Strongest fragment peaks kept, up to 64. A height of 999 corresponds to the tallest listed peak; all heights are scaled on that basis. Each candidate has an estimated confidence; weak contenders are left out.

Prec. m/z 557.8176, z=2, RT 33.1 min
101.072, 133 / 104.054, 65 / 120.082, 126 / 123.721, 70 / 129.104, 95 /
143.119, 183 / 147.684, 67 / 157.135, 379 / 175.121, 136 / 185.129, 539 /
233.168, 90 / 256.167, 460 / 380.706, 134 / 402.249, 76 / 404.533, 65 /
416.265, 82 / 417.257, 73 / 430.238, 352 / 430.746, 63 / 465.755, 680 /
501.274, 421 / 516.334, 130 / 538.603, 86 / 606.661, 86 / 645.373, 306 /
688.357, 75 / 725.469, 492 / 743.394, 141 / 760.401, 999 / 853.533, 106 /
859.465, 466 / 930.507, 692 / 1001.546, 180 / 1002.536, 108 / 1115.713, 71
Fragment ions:
- y1 +R, 175.121
- y3 +NK, 417.257
- y4 +V, 516.334
- y5 +E, 645.373
- y6 +D, 760.401
- y6 2+, 380.706
- y7 +V, 859.465
- y7 2+, 430.238
- y8 +A, 930.507
- y8 2+, 465.755
- y9 +A, 1001.546
- y9 2+, 501.274
- b2 +LA, 185.129
- b3 +A, 256.167
- a2, 157.135
Ranked matches:
1) LAAVDEVNKR | near certain
Modifications: none
Molecular formula: C47H83N15O16
Mass error: +5.8 ppm
Matched intensity: 72%
Bonds covered: 8 of 9
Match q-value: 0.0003
Termini: one end was not made by the enzyme
Stretches of unproven order: N8-K9

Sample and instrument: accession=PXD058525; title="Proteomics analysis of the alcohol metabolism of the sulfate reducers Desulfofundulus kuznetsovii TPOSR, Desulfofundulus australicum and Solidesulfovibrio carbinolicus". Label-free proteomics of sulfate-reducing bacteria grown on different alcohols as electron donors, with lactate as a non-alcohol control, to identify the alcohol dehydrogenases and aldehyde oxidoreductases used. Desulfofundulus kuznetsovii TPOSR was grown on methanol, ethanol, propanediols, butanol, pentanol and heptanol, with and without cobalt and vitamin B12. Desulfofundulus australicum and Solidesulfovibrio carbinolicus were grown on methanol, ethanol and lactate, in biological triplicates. Experimental condition: material: cells; genotype: wild type; treatment: electron donor: ethanol; dose: 20 mM; medium: sulfate basal medium with cobalt and vitamin B12; time: mid-exponential phase. Protein cleavage by trypsin. Measured on Orbitrap Exploris 480 (HCD).